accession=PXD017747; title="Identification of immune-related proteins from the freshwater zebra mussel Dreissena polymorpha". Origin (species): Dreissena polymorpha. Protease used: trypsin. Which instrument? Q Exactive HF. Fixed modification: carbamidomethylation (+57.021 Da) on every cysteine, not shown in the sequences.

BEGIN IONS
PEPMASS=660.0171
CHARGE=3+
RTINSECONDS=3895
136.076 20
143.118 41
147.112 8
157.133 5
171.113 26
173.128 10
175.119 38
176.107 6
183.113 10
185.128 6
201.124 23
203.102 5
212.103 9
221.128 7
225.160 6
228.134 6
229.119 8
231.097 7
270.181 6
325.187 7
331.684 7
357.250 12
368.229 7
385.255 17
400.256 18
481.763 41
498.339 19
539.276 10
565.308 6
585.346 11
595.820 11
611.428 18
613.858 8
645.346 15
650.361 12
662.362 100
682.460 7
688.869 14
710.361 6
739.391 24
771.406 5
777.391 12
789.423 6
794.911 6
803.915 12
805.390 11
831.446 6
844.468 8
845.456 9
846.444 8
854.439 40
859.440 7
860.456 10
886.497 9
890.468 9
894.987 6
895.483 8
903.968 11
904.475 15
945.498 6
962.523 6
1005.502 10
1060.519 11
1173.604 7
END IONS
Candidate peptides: {"AVEKM(ox)ITALDLDPNLYR": "99%"}
Elemental formula: C87H144N22O28S; Error: +2.7 ppm; Matched intensity: 37%; Protein match: Myosin motor domain-containing protein (DPMN_026642, A0A9D4RDQ0); Location: 639-655; Order not fixed by the main ion series: A1-V2, E3-T7, N14-Y16
Assignments: y1 175.119 | y4 565.308 | y5 662.362 | y5++ 331.684 | y6 777.391 | y7 890.468 | y8 1005.502 | y15++ 904.475 | b2 171.113 | b7 789.423 | b8 860.456 | y16-NH3++ 945.498 | b7-H2O 771.406 | a2 143.118 | int PNL 325.187 | immonium Y 136.076